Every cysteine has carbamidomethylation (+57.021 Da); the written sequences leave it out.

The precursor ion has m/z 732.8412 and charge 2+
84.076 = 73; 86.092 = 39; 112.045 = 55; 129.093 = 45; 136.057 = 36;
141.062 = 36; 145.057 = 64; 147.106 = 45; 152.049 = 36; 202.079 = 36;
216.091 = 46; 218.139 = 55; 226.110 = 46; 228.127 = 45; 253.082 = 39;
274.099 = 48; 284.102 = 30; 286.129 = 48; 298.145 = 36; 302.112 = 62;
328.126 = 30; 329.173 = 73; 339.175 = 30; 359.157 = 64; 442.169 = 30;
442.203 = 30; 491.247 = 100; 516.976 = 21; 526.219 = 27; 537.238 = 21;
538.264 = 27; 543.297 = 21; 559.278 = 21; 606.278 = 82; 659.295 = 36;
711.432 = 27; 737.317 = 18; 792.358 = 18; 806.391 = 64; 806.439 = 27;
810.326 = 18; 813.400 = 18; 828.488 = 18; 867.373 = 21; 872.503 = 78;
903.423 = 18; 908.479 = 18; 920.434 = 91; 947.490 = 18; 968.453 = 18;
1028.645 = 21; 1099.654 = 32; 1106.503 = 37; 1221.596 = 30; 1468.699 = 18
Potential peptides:
* SGVDWNSLDGSEAK | probable
Mods: none; Elemental formula: C61H93N17O25; Monoisotopic mass: 1463.6529 Da; Mass error: +10.2 ppm; Intensity explained: 19%; Cleavages seen: 5 of 13; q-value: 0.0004; Source protein: PTS system mannose-specific EIIBCA component (manP, O31645); Location: 584-597; Species: Bacillus subtilis; Precursor neutral mass: 1463.668 Da
What each peak is:
84.076 = 73 (unassigned); 86.092 = 39 (unassigned); 112.045 = 55 (unassigned); 129.093 = 45 (unassigned); 136.057 = 36 (unassigned);
141.062 = 36 (unassigned); 145.057 = 64 (unassigned); 147.106 = 45 (unassigned); 152.049 = 36 (unassigned); 202.079 = 36 (unassigned);
216.091 = 46 (unassigned); 218.139 = 55 (unassigned); 226.110 = 46 (unassigned); 228.127 = 45 (unassigned); 253.082 = 39 (unassigned);
274.099 = 48 (unassigned); 284.102 = 30 (unassigned); 286.129 = 48 (unassigned); 298.145 = 36 (unassigned); 302.112 = 62 (unassigned);
328.126 = 30 (unassigned); 329.173 = 73 (unassigned); 339.175 = 30 (unassigned); 359.157 = 64 (b_4); 442.169 = 30 (unassigned);
442.203 = 30 (unassigned); 491.247 = 100 (y_5); 516.976 = 21 (unassigned); 526.219 = 27 (unassigned); 537.238 = 21 (unassigned);
538.264 = 27 (unassigned); 543.297 = 21 (unassigned); 559.278 = 21 (unassigned); 606.278 = 82 (y_6); 659.295 = 36 (unassigned);
711.432 = 27 (unassigned); 737.317 = 18 (unassigned); 792.358 = 18 (unassigned); 806.391 = 64 (y_8); 806.439 = 27 (unassigned);
810.326 = 18 (unassigned); 813.400 = 18 (unassigned); 828.488 = 18 (unassigned); 867.373 = 21 (unassigned); 872.503 = 78 (unassigned);
903.423 = 18 (unassigned); 908.479 = 18 (unassigned); 920.434 = 91 (y_9); 947.490 = 18 (unassigned); 968.453 = 18 (unassigned);
1028.645 = 21 (unassigned); 1099.654 = 32 (unassigned); 1106.503 = 37 (unassigned); 1221.596 = 30 (unassigned); 1468.699 = 18 (unassigned)

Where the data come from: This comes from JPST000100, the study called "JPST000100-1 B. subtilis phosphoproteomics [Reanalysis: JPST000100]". Derived from Bacillus subtilis. The sample: extract: phosphopeptide enrichment. Digestion was done with trypsin. Instrument: TripleTOF 5600.